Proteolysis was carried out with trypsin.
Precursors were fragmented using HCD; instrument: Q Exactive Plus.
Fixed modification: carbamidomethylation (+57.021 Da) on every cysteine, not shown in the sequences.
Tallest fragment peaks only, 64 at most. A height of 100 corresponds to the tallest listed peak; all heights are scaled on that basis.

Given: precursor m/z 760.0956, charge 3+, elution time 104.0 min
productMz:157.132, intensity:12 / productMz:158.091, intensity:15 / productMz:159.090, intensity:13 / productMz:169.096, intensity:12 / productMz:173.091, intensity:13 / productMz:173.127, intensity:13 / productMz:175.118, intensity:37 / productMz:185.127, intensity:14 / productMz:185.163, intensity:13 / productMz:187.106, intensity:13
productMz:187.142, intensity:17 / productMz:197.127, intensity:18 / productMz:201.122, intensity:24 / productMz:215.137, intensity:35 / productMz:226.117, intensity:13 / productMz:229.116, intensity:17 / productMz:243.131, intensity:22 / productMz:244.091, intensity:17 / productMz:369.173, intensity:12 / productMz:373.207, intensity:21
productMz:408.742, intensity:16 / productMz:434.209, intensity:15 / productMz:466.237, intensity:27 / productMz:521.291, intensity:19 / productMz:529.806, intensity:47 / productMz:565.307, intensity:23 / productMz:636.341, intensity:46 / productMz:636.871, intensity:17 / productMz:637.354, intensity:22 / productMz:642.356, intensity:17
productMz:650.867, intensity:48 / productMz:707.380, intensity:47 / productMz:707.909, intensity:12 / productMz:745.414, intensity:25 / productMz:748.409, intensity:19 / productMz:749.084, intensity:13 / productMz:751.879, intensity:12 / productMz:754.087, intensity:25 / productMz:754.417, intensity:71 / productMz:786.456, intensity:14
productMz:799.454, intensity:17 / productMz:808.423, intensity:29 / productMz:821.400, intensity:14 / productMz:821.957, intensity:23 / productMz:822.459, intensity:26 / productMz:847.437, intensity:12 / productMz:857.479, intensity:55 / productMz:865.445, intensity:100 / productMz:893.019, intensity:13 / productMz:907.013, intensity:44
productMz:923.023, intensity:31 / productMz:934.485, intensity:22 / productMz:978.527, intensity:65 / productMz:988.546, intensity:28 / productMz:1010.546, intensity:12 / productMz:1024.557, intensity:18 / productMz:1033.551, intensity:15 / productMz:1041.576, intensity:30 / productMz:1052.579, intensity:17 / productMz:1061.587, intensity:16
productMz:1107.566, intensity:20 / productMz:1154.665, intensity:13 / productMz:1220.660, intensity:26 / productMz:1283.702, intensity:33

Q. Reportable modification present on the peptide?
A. No, none to report.

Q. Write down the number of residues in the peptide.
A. 20 residues.

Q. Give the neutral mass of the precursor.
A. 2277.265 Da, which is the difference m/z − 1.00728 multiplied by 3.

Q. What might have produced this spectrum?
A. YNRLLRIELELGTAAVYAGR - confident

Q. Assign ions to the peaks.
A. 158.09 is y1-NH3 | 173.09 is internal-TA | 175.12 is y1 | 215.14 is internal-IE-CO | 243.13 is internal-IE | 408.74 is b6++ | 434.21 is b3 | 466.24 is y4 | 521.29 is b8-NH3++ | 529.81 is b8++ | 565.31 is y5 | 636.34 is y6 | 642.36 is b10-NH3++ | 650.87 is b10++ | 707.38 is y7 | 754.09 is precursor-H2O+++ | 754.42 is precursor-NH3+++ | 799.45 is b6-NH3 | 808.42 is y8 | 821.96 is b14++ | 822.46 is b14++ 13C | 847.44 is y9-H2O | 857.48 is b15++ | 865.45 is y9 | 907.01 is b16++ | 923.02 is y17++ | 978.53 is y10 | 988.55 is b17++ | 1041.58 is b8-NH3 | 1052.58 is b19++ | 1107.57 is y11 | 1154.67 is b9-NH3 | 1220.66 is y12 | 1283.70 is b10-NH3